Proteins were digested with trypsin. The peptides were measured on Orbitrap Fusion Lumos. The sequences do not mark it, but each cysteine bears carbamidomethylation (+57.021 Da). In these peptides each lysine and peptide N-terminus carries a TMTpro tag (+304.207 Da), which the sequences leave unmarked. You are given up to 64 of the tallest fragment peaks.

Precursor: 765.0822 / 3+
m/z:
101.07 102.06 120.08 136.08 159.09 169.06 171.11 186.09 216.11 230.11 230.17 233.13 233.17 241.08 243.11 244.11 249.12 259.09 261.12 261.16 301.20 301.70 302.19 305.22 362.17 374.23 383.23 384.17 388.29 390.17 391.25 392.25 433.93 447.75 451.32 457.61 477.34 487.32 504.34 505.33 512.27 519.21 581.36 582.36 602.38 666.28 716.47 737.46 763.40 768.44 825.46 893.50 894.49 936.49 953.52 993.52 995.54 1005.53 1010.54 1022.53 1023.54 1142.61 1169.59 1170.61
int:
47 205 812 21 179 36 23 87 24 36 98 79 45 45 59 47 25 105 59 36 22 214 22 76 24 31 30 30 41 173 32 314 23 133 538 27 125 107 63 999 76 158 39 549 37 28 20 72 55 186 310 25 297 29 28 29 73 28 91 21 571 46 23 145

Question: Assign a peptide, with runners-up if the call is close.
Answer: SIPYEEFLGQGWMK
Match confidence: very strong

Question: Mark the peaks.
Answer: Imm-Q = 101.07, Imm-E = 102.06, Imm-F = 120.08, Imm-Y = 136.08, Imm-W = 159.09, internal LG = 171.11, internal GQ = 186.09, internal GW-28 = 216.11, internal PY-28 = 233.13, internal FL-28 = 233.17, internal EE-18 = 241.08, internal GQG = 243.11, internal GW = 244.11, internal EE = 259.09, internal PY = 261.12, internal FL = 261.16, tag ion = 305.22, internal PYE = 390.17, b1 = 392.25, y1 = 451.32, a2 = 477.34, b2-18 = 487.32, b2 = 505.33, internal PYEE = 519.21, y2 = 582.36, b3 = 602.38, internal PYEEF = 666.28, y3 = 768.44, y4 = 825.46, b5 = 894.49, y5-17 = 936.49, y5 = 953.52, y6-17 = 993.52, a6 = 995.54, b6-18 = 1005.53, y6 = 1010.54, b6 = 1023.54, a7 = 1142.61, b7 = 1170.61

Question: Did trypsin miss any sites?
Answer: No.

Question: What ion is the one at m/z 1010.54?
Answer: The identity of the m/z 1010.54 peak is y6: the last 6 residues (GQGWMK), charge 1+.

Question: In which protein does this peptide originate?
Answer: Ras-specific guanine nucleotide-releasing factor 2 (Rasgrf2, P70392), residues 972 to 985.

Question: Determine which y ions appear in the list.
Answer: y1, y2, y3, y4, y5 and y6.